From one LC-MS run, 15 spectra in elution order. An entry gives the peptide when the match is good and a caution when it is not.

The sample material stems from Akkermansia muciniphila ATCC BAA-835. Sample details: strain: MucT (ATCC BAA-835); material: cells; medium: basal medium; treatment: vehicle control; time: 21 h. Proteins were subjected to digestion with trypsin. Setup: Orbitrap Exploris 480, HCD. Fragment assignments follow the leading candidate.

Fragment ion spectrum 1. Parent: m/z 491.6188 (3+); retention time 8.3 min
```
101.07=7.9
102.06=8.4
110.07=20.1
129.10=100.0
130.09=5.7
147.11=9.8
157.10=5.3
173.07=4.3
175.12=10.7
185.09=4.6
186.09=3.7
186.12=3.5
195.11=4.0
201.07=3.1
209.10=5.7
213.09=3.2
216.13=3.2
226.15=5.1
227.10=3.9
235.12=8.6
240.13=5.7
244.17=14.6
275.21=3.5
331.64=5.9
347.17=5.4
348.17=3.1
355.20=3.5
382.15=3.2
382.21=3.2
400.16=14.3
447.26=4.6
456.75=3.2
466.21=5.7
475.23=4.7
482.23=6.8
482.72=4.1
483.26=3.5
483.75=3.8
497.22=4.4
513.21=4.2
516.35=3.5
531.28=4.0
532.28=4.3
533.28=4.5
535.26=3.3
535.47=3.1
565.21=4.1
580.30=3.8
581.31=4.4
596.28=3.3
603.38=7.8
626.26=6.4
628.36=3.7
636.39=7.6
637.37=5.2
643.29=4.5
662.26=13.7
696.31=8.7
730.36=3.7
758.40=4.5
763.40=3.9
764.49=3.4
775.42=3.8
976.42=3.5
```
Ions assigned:
147.11 → y1 +K
275.21 → y2 +K
516.35 → y5 +GAI
603.38 → y6 +S
637.37 → y12²⁺
129.10 → y1-H2O
130.09 → y1-NH3
628.36 → y12-H2O²⁺
382.21 → b4-H2O
102.06 → E immonium
First choice: AKEAKNDLSGAIKK
Probability correct: 90%
Monoisotopic mass: 1471.8358 Da | Share of listed intensity explained: 34% | Protein: Tetratricopeptide TPR_2 repeat protein (Amuc_0610, B2UPH0) | Protein positions: 49-62

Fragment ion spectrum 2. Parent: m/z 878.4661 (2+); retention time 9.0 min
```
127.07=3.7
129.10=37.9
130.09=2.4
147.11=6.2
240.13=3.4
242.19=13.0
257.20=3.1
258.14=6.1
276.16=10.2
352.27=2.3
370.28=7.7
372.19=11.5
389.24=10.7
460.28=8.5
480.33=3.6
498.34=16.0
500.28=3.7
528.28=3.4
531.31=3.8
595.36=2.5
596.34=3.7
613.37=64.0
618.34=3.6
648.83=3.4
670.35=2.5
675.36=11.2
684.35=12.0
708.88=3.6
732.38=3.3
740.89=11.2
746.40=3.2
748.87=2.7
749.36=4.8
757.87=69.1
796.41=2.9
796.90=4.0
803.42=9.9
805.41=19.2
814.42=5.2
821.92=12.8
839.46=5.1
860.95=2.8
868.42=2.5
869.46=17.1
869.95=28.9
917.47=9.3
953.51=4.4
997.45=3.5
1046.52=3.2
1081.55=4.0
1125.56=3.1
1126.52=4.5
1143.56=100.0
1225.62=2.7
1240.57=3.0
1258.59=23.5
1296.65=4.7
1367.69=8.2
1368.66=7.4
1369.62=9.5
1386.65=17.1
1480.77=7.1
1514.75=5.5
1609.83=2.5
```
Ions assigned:
147.11 → y1 +K
276.16 → y2 +E
389.24 → y3 +L
460.28 → y4 +A
531.31 → y5 +A
618.34 → y6 +S
675.36 → y7 +G
746.40 → y8 +A
803.42 → y9 +G
917.47 → y10 +N
1046.52 → y11 +E
1143.56 → y12 +P
1258.59 → y13 +D
1386.65 → y14 +Q
1514.75 → y15 +K
757.87 → y15²⁺
821.92 → y16²⁺ +K
242.19 → b2 +LK
370.28 → b3 +K
498.34 → b4 +Q
613.37 → b5 +D
839.46 → b7 +PE
953.51 → b8 +N
1081.55 → b10 +GA
1225.62 → b12 +GS
1296.65 → b13 +A
648.83 → b13²⁺
1367.69 → b14 +A
684.35 → b14²⁺
1480.77 → b15 +L
740.89 → b15²⁺
805.41 → b16²⁺ +E
129.10 → y1-H2O
130.09 → y1-NH3
258.14 → y2-H2O
1125.56 → y12-H2O
1369.62 → y14-NH3
748.87 → y15-H2O²⁺
749.36 → y15-NH3²⁺
352.27 → b3-H2O
480.33 → b4-H2O
595.36 → b5-H2O
596.34 → b5-NH3
732.38 → b15-NH3²⁺
796.41 → b16-H2O²⁺
796.90 → b16-NH3²⁺
869.46 → p-H2O²⁺
869.95 → p-NH3²⁺
257.20 → int(KK)
372.19 → int(KQD)
500.28 → int(KKQD)
First choice: LKKQDPENGAGSAALEK
Probability correct: 99%
Monoisotopic mass: 1754.9163 Da | Share of listed intensity explained: 93% | Protein: Uncharacterized protein (Amuc_1473, B2UL22) | Protein positions: 312-328

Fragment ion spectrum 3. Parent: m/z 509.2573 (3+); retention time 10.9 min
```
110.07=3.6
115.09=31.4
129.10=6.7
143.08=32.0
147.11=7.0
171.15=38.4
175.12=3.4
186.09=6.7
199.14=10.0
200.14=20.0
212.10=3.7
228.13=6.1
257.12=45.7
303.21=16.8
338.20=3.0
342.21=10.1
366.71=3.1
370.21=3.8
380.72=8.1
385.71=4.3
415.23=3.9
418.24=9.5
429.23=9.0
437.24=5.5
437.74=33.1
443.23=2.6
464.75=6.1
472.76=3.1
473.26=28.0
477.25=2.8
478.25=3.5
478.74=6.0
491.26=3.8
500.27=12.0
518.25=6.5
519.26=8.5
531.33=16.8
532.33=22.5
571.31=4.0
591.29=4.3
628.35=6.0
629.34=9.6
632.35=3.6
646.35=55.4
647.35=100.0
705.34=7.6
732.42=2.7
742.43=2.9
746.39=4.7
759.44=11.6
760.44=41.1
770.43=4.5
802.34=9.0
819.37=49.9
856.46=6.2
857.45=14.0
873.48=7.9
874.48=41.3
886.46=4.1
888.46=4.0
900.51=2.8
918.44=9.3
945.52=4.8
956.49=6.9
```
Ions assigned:
147.11 → y1 +K
338.20 → y6²⁺
732.42 → y7 +G
366.71 → y7²⁺
900.51 → y9 +PA
129.10 → y1-H2O
110.07 → H immonium
First choice: DNATHSPAGPFRAGK
Probability correct: 90%
Monoisotopic mass: 1524.7433 Da | Share of listed intensity explained: 3% | Protein: Sulfatase (Amuc_0121, B2ULS2) | Protein positions: 346-360
Likely co-fragmented peptide: AANIDLDRK (2+), giving b2 143.08, b3 257.12, y2 303.21, b4 370.21, y3 418.24, y4 531.33, y5 646.35, y6 759.44, y7 873.48

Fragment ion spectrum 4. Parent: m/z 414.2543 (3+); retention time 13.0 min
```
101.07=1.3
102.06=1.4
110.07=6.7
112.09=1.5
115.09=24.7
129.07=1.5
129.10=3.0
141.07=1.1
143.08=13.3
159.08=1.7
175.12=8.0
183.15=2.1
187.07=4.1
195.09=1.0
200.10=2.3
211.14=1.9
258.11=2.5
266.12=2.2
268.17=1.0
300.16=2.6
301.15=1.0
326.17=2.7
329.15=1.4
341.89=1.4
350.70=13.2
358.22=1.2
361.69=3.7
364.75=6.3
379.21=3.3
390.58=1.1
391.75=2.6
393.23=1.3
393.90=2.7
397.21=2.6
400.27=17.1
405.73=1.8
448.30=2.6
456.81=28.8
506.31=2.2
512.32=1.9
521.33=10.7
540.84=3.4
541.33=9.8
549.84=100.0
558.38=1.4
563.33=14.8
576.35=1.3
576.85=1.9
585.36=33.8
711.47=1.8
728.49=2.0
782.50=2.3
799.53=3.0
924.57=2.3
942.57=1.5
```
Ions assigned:
175.12 → y1 +R
558.38 → y4 +KVR
728.49 → y6 +GL
364.75 → y6²⁺
799.53 → y7 +A
400.27 → y7²⁺
456.81 → y8²⁺ +I
521.33 → y9²⁺ +E
549.84 → y10²⁺ +G
585.36 → y11²⁺ +A
390.58 → y11³⁺
143.08 → b2 +AA
200.10 → b3 +G
329.15 → b4 +E
711.47 → y6-NH3
782.50 → y7-NH3
391.75 → y7-NH3²⁺
448.30 → y8-NH3²⁺
512.32 → y9-H2O²⁺
540.84 → y10-H2O²⁺
541.33 → y10-NH3²⁺
576.35 → y11-H2O²⁺
576.85 → y11-NH3²⁺
115.09 → a2
301.15 → a4
101.07 → int(AG-CO)
129.07 → int(AG)
159.08 → int(GE-CO)
187.07 → int(GE)
258.11 → int(AGE)
300.16 → int(GEI)
102.06 → E immonium
112.09 → R-NH3 immonium
First choice: AAGEIAGLKVRR
Probability correct: 99%
Monoisotopic mass: 1239.7412 Da | Share of listed intensity explained: 80% | Protein: Chaperone protein DnaK (dnaK, B2UKV6) | Protein positions: 158-169

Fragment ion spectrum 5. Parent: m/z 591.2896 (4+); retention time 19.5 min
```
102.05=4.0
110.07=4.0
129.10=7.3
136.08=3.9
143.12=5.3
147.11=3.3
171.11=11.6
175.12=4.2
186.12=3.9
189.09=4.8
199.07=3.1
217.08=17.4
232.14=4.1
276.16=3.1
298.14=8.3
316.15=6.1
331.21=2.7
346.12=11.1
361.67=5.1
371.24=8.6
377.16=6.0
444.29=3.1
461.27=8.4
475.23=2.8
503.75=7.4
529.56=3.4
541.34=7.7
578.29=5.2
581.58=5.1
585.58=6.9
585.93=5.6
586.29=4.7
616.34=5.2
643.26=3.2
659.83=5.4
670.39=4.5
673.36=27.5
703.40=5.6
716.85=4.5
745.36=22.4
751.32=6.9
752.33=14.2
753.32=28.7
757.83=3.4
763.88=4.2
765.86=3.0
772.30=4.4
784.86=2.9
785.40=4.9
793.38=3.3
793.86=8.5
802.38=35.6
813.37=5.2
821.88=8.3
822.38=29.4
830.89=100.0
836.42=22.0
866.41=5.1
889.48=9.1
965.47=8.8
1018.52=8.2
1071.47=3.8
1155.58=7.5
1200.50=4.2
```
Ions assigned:
175.12 → y1 +R
371.24 → y3 +PV
186.12 → y3²⁺
541.34 → y5 +GL
670.39 → y6 +E
361.67 → b7²⁺
475.23 → b9²⁺ +LN
503.75 → b10²⁺ +G
102.05 → E immonium
110.07 → H immonium
First choice: GRHAGQDLNGIGGENTDEGLPVR
Probability correct: 90%
Monoisotopic mass: 2361.1421 Da | Share of listed intensity explained: 9% | Protein: Peptidase M23 (Amuc_0253, B2UME7) | Protein positions: 104-126
Likely co-fragmented peptide: LGNGNYHEWIEGKEK (3+), giving y1 147.11, b2 171.11, y2 276.16, y4 461.27, y6 703.40, y7 889.48, y8 1018.52, b9 1071.47, y9 1155.58

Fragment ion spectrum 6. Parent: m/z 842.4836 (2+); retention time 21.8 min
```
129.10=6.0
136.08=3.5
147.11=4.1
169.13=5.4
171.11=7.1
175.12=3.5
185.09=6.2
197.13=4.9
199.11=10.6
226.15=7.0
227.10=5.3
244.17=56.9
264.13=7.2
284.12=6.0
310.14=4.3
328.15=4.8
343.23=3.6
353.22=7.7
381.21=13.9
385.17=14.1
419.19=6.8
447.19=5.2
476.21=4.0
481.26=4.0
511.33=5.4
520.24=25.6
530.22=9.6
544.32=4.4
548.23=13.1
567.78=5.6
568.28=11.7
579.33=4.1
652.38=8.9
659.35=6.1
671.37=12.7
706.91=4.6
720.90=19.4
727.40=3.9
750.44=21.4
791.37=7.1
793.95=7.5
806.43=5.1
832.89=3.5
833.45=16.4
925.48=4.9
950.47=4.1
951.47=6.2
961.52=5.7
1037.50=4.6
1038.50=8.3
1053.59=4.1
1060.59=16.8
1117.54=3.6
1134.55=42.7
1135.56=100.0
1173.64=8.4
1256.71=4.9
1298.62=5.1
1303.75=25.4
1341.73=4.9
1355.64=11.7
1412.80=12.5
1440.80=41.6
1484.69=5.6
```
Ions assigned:
175.12 → y1 +R
925.48 → y9
1053.59 → y10 +K
806.43 → y8-H2O
First choice: KEFILKTLAEHGAAR
Probability correct: 60%
Likely co-fragmented peptide: TPEGYPSGSFGPTTAGR (2+), giving b2 199.11, b3 328.15, b4 385.17, b5 548.23, y7 659.35, y10 950.47, y11 1037.50, y12 1134.55

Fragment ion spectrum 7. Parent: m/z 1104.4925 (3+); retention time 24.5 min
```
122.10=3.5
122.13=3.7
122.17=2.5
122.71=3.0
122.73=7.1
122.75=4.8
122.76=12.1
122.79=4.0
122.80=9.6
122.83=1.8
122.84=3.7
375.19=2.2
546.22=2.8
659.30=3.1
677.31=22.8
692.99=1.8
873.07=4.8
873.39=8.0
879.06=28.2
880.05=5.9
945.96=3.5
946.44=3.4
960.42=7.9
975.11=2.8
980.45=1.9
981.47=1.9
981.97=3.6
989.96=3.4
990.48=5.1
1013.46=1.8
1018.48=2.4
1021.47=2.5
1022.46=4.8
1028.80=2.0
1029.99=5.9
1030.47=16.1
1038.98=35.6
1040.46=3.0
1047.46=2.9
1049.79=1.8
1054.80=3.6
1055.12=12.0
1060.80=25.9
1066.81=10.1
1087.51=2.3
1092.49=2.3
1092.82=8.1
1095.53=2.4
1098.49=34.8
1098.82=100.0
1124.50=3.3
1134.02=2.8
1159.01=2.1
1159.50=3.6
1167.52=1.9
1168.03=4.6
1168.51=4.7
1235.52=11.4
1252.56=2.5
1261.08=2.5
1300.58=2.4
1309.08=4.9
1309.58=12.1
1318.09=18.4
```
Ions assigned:
375.19 → y3 +QDL
677.31 → y7
960.42 → y10 +PAD
1047.46 → y11 +S
1235.52 → y13 +GM
1134.02 → y22²⁺
975.11 → y27³⁺
981.47 → b16²⁺
1038.98 → b17²⁺ +D
1318.09 → b23²⁺
659.30 → y7-H2O
1030.47 → b17-NH3²⁺
1124.50 → b19-NH3²⁺
1167.52 → b20-H2O²⁺
1309.08 → b23-H2O²⁺
1309.58 → b23-NH3²⁺
1098.49 → p-H2O³⁺
1098.82 → p-NH3³⁺
981.97 → b16²⁺ iso1
1168.03 → b20-H2O²⁺ iso1
First choice: QMEQENRESLRRFGEADGMSPADGTGSQDL
Probability correct: 90%
Monoisotopic mass: 3310.4579 Da | Share of listed intensity explained: 56% | Protein: Uncharacterized protein (Amuc_1394, B2UKU5) | Protein positions: 122-151

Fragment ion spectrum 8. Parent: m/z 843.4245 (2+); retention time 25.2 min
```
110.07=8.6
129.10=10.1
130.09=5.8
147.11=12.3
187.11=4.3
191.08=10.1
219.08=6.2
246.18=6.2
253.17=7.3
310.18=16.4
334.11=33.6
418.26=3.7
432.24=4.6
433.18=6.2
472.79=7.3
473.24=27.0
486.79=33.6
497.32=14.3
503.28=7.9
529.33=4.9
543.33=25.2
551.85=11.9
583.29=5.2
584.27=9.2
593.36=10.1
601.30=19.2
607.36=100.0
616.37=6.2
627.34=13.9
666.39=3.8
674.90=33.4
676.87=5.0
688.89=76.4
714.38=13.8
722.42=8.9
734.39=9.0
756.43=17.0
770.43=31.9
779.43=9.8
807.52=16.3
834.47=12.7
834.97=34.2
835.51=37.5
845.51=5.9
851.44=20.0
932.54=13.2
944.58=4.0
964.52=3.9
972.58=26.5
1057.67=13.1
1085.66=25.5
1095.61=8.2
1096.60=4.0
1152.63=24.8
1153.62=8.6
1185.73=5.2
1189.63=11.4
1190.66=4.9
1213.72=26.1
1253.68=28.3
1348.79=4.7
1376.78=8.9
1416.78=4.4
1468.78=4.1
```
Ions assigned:
147.11 → y1 +K
246.18 → y2 +V
432.24 → y4 +GE
503.28 → y5 +A
616.37 → y6 +I
845.51 → y8 +TK
932.54 → y9 +S
1095.61 → y10 +Y
1152.63 → y11 +G
1253.68 → y12 +T
627.34 → y12²⁺
676.87 → y13²⁺ +V
734.39 → y14²⁺ +D
219.08 → b2 +SM
334.11 → b3 +D
433.18 → b4 +V
129.10 → y1-H2O
130.09 → y1-NH3
583.29 → b11-H2O²⁺
191.08 → a2
First choice: SMDVTGYSTKIAGEVK
Probability correct: 99%
Monoisotopic mass: 1684.8342 Da | Share of listed intensity explained: 22% | Protein: 3-oxoacyl-[acyl-carrier-protein] synthase 2 (Amuc_1327, B2UKM8) | Protein positions: 40-55
Likely co-fragmented peptide: LRLNPQIHLQYYK (2+), giving y2 310.18, y3 473.24, b4 497.32, y4 601.30, y5 714.38, y6 851.44, b8 972.58, b9 1085.66, y9 1189.63, b10 1213.72, b11 1376.78

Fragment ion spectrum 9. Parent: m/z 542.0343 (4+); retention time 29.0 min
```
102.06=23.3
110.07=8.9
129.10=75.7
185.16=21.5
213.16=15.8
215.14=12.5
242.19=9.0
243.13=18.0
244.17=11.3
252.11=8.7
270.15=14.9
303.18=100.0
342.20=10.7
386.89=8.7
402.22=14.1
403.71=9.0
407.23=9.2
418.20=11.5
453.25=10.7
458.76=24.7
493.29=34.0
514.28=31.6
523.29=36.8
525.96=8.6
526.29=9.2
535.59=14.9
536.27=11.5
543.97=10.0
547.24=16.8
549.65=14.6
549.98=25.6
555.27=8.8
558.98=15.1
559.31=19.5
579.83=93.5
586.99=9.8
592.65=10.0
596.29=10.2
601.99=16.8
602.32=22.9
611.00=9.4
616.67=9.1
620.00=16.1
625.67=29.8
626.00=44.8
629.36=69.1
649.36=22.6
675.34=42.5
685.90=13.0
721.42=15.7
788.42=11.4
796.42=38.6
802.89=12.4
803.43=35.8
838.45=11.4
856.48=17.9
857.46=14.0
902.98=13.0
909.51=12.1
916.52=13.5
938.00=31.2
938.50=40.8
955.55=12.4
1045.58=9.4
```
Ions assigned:
418.20 → y4
555.27 → y5 +H
802.89 → y15²⁺
535.59 → y15³⁺
102.06 → E immonium
110.07 → H immonium
First choice: KVYGIPGKMFGGDLFHEGGR
Probability correct: 60%
Likely co-fragmented peptide: SSLFIEYPK (2+), giving y2 244.17, y3 407.23, y4 536.27, y5 649.36, y6 796.42, y7 909.51

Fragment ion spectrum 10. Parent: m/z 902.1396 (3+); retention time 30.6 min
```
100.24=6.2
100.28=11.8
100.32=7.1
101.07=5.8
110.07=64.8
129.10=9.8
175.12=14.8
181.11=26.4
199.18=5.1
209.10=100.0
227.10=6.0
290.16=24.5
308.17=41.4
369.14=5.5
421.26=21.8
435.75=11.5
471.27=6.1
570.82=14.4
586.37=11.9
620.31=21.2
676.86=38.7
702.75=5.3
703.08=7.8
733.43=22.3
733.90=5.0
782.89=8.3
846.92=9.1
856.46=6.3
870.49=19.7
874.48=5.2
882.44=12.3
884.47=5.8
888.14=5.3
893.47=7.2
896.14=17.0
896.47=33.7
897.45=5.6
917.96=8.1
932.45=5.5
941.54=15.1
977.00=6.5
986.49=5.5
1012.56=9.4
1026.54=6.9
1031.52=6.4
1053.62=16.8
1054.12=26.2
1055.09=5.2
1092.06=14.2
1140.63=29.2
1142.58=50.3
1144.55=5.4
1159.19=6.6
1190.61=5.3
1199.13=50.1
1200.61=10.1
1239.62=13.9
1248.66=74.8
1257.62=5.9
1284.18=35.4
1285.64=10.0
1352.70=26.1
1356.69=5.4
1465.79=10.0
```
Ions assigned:
175.12 → y1 +R
586.37 → y5
733.43 → y6 +F
870.49 → y7 +H
435.75 → y7²⁺
941.54 → y8 +A
471.27 → y8²⁺
1012.56 → y9 +A
1140.63 → y11 +GA
570.82 → y11²⁺
1465.79 → y14 +LPD
977.00 → y18²⁺
1026.54 → y19²⁺ +V
1092.06 → y20²⁺ +M
1142.58 → y21²⁺ +T
1199.13 → y22²⁺ +I
1248.66 → y23²⁺ +V
1284.18 → y24²⁺ +A
856.46 → y24³⁺
209.10 → b2 +HA
308.17 → b3 +V
421.26 → b4 +I
1239.62 → b11
620.31 → b11²⁺
1352.70 → b12 +L
676.86 → b12²⁺
782.89 → b14²⁺ +PD
846.92 → b16²⁺ +GA
882.44 → b17²⁺ +A
917.96 → b18²⁺ +A
986.49 → b19²⁺ +H
1190.61 → y22-NH3²⁺
290.16 → b3-H2O
1200.61 → b23-NH3²⁺
181.11 → a2
896.14 → p-H2O³⁺
896.47 → p-NH3³⁺
101.07 → Q immonium
110.07 → H immonium
First choice: HAVITMVTRDDLPDGAAAHFAQVIR
Probability correct: 99%
Monoisotopic mass: 2703.3915 Da | Share of listed intensity explained: 82% | Protein: Lipoyl synthase (lipA, B2UR33) | Protein positions: 108-132

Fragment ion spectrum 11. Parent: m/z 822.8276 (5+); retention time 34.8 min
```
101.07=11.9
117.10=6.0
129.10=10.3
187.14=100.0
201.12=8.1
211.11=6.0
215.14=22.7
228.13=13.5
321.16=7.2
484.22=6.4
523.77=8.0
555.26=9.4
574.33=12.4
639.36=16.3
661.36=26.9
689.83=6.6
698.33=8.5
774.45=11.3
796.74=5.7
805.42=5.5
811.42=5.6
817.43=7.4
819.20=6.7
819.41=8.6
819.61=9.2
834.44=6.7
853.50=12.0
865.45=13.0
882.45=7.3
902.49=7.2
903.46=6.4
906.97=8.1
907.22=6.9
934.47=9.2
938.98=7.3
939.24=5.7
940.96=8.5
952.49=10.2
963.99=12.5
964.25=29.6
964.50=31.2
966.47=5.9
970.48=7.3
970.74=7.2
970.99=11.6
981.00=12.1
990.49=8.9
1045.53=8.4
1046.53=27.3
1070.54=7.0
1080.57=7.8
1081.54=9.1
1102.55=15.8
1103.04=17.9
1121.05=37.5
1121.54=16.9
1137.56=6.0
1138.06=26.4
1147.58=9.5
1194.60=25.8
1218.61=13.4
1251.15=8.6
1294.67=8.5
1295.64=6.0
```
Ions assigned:
574.33 → y6
661.36 → y7 +S
774.45 → y8 +I
902.49 → y9 +Q
817.43 → y15²⁺
1045.53 → y19²⁺
805.42 → y37⁵⁺
1294.67 → b12
865.45 → y16-NH3²⁺
952.49 → b9-NH3
819.41 → p-NH3⁵⁺
101.07 → Q immonium
819.61 → p-NH3⁵⁺ iso1
First choice: SGITQVVFHPEVNQDVAKASQQLRSEDMIQISGTVAAR
Probability correct: 60%

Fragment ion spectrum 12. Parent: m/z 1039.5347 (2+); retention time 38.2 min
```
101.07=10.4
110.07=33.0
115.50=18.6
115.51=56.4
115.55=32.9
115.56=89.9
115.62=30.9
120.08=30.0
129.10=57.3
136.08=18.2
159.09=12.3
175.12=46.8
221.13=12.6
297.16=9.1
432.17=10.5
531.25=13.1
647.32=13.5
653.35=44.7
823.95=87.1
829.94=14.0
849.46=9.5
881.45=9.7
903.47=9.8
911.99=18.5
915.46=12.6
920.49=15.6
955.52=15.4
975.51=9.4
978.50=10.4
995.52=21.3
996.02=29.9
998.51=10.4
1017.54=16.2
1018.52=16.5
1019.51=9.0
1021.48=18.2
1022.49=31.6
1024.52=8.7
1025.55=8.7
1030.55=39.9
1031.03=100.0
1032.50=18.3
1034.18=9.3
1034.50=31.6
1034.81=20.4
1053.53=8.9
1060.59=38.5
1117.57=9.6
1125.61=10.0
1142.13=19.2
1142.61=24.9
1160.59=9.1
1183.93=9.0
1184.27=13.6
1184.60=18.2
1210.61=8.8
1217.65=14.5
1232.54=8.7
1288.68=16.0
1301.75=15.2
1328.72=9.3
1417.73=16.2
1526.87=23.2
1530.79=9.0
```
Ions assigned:
175.12 → y1 +R
849.46 → y7
920.49 → y8 +A
653.35 → y12²⁺
823.95 → y15²⁺ +VIE
975.51 → y18²⁺ +STD
432.17 → b5
531.25 → b6 +V
903.47 → y8-NH3
1288.68 → y12-NH3
1530.79 → y14-NH3
101.07 → a2
136.08 → Y immonium
First choice: GASTDVIEASARAYLNAVNR
Probability correct: 90%
Monoisotopic mass: 2077.0552 Da | Share of listed intensity explained: 21% | Protein: 2-isopropylmalate synthase (leuA, B2ULC1) | Protein positions: 481-500

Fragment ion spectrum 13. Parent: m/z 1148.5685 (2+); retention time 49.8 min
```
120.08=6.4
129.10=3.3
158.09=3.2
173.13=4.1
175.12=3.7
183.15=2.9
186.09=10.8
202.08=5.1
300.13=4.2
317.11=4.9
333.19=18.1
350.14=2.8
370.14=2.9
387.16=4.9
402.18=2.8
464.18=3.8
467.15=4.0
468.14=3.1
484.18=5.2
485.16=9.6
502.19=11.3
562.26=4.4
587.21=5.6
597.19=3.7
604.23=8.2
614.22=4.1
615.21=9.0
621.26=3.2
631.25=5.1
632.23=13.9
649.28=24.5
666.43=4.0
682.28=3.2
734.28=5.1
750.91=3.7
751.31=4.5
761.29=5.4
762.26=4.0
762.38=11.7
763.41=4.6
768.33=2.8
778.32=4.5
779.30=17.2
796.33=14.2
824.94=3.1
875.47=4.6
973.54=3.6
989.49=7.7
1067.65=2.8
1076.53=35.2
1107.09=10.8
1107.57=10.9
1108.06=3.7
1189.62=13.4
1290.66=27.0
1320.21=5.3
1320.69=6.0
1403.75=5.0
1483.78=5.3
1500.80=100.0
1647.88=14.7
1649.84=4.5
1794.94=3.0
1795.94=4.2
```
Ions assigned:
175.12 → y1 +R
333.19 → y3 +GT
562.26 → y5 +ND
762.38 → y7 +LS
989.49 → y9 +NI
1076.53 → y10 +S
1189.62 → y11 +I
1290.66 → y12 +T
1403.75 → y13 +I
1500.80 → y14 +P
750.91 → y14²⁺
1647.88 → y15 +F
1794.94 → y16 +F
186.09 → b2 +NA
300.13 → b3 +N
387.16 → b4 +S
502.19 → b5 +D
796.33 → b7 +FF
1483.78 → y14-NH3
370.14 → b4-NH3
484.18 → b5-H2O
485.16 → b5-NH3
631.25 → b6-H2O
632.23 → b6-NH3
778.32 → b7-H2O
779.30 → b7-NH3
158.09 → a2
768.33 → a7
202.08 → int(NS)
317.11 → int(NSD)
350.14 → int(SDF)
464.18 → int(NSDF)
120.08 → F immonium
1795.94 → y16 iso1
First choice: NANSDFFPITISNILSNDGTR
Probability correct: 99%
Monoisotopic mass: 2295.1131 Da | Share of listed intensity explained: 70%

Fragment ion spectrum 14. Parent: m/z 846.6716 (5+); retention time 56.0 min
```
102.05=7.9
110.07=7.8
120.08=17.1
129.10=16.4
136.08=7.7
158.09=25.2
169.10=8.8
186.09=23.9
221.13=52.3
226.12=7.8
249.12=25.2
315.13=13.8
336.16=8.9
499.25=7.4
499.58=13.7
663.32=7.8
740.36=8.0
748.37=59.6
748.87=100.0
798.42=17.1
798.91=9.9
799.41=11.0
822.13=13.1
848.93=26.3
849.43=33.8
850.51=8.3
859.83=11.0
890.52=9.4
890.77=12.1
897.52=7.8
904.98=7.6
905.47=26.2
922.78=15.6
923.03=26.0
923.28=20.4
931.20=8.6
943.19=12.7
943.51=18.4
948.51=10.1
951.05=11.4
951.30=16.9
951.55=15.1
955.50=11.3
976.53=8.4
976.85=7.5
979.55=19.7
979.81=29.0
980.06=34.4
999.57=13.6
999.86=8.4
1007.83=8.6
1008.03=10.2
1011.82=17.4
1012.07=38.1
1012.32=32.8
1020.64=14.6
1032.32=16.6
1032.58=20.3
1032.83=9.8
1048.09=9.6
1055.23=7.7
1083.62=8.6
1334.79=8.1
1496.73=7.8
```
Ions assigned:
850.51 → y7
1020.64 → y9 +GL
1334.79 → y12 +NSI
979.55 → y18²⁺
1048.09 → y19²⁺ +H
1083.62 → y20²⁺ +A
822.13 → y24³⁺
859.83 → y25³⁺ +L
897.52 → y26³⁺ +L
931.20 → y27³⁺ +T
186.09 → b2 +NA
315.13 → b3 +E
663.32 → b12²⁺
1032.58 → b20²⁺
158.09 → a2
102.05 → E immonium
110.07 → H immonium
First choice: NAENLEAERLNALTLLAAGVAHEIGNPLNSIGLHLQLLAR
Probability correct: 60%
Could also be: NAENIEAERLNALTLLAAGVAHEIGNPLNSIGLHLQLLAR, probability 25%
The I/L forms fit the peaks equally well.

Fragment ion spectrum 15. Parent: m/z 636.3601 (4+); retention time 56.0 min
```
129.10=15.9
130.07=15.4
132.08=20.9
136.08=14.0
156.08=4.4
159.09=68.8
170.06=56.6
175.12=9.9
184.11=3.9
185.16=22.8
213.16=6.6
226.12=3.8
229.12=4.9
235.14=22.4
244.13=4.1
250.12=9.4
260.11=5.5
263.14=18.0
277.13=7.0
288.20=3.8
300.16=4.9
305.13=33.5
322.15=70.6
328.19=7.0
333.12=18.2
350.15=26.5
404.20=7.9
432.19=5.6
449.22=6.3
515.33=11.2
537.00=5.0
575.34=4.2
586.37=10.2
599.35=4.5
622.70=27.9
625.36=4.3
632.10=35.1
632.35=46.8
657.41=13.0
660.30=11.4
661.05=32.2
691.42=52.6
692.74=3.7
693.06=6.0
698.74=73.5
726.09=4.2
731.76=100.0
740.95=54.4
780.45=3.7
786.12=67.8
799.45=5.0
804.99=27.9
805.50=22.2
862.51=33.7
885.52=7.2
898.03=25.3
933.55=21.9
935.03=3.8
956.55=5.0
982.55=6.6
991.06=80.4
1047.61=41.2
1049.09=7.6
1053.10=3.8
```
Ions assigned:
175.12 → y1 +R
288.20 → y2 +L
515.33 → y4 +NI
586.37 → y5 +A
657.41 → y6 +A
885.52 → y8 +VE
956.55 → y9 +A
691.42 → y13²⁺
740.95 → y14²⁺ +V
537.00 → y15³⁺ +K
862.51 → y16²⁺ +D
575.34 → y16³⁺
898.03 → y17²⁺ +A
933.55 → y18²⁺ +A
622.70 → y18³⁺
991.06 → y19²⁺ +D
661.05 → y19³⁺
1047.61 → y20²⁺ +I
698.74 → y20³⁺
731.76 → y21³⁺ +V
786.12 → y22³⁺ +Y
350.15 → b2 +WY
449.22 → b3 +V
982.55 → y19-NH3²⁺
322.15 → a2
632.10 → p-NH3⁴⁺
185.16 → int(VI-CO)
213.16 → int(VI)
229.12 → int(ID)
235.14 → int(YV-CO)
244.13 → int(DK)
263.14 → int(YV)
300.16 → int(IDA)
328.19 → int(VID)
136.08 → Y immonium
159.09 → W immonium
632.35 → p-NH3⁴⁺ iso1
First choice: WYVIDAADKVLGRVAVEAANILR
Probability correct: 99%
Monoisotopic mass: 2541.4067 Da | Share of listed intensity explained: 77% | Protein: Large ribosomal subunit protein uL13 (rplM, B2URH4) | Protein positions: 15-37